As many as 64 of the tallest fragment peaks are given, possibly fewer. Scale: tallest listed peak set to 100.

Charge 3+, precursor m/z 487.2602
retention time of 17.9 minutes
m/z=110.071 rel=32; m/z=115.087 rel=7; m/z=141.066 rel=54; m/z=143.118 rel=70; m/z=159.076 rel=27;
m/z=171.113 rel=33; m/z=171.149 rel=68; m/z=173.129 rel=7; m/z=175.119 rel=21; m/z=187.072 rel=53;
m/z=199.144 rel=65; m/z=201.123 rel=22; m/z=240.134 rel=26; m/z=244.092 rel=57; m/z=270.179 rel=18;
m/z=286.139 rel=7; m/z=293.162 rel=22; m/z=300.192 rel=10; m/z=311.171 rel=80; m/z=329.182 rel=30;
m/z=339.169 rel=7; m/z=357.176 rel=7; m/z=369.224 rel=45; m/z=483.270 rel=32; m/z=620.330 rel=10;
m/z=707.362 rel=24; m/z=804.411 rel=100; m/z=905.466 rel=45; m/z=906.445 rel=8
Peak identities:
y1	175.119
y3	369.224
y4	483.270
y5	620.330
y6	707.362
y7	804.411
y8	905.466
b2	187.072
b3	244.092
b4	357.176
b4-H2O	339.169
a2	159.076
a4	329.182
GI-CO internal	143.118
GI internal	171.113
VV-CO internal	171.149
VT-CO internal	173.129
VV internal	199.144
VT internal	201.123
GIV internal	270.179
DGI internal	286.139
VVT internal	300.192
immonium H	110.071
Best match: ADGIVVTPSHNPPR [0.99]
Chemical formula: C63H102N20O20
Calculated monoisotopic mass: 1458.7579 Da
Backbone bonds with an ion: 10 of 13
Precursor neutral mass: 1458.759 Da
Residues whose order the peaks leave open: A1-D2

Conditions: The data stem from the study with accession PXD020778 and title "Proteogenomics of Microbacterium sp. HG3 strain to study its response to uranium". The sample was obtained from Microbacterium sp. Recorded for this sample: strain: HG3. Proteins were cut into peptides with trypsin. Note that the instrument was Q Exactive HF.